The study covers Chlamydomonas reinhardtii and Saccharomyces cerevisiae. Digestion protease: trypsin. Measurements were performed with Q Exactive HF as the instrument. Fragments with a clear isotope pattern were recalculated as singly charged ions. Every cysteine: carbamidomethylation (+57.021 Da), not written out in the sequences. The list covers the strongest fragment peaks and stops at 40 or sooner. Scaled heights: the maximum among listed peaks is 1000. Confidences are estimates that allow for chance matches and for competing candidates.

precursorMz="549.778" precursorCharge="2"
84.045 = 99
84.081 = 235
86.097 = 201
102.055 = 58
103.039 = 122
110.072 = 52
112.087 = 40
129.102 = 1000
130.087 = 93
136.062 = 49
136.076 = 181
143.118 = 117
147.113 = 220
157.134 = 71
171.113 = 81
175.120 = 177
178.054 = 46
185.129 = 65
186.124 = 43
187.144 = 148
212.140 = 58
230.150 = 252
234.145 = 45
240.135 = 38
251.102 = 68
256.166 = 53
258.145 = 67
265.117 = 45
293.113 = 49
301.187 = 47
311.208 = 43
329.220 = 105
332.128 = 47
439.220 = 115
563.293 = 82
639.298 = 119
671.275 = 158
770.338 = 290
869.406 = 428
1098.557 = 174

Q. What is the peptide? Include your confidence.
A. {"TKVMAEYEK": "99%"}

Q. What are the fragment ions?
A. immonium E-18 (84.045), immonium K-17 (84.081), immonium E (102.055), y1-18 (129.102), y1-17 (130.087), immonium Y (136.076), y1 (147.113), b2-18 (212.140), b2 (230.150), y2-18 (258.145), b3-18 (311.208), b3 (329.220), MAE internal (332.128), y3 (439.220), y5 (639.298), y6 (770.338), y7 (869.406), precursor (1098.557)

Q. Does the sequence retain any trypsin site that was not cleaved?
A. 1 skipped, after K2.

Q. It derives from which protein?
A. Eukaryotic translation initiation factor 5B (FUN12, P39730, Saccharomyces cerevisiae), residues 456 to 464.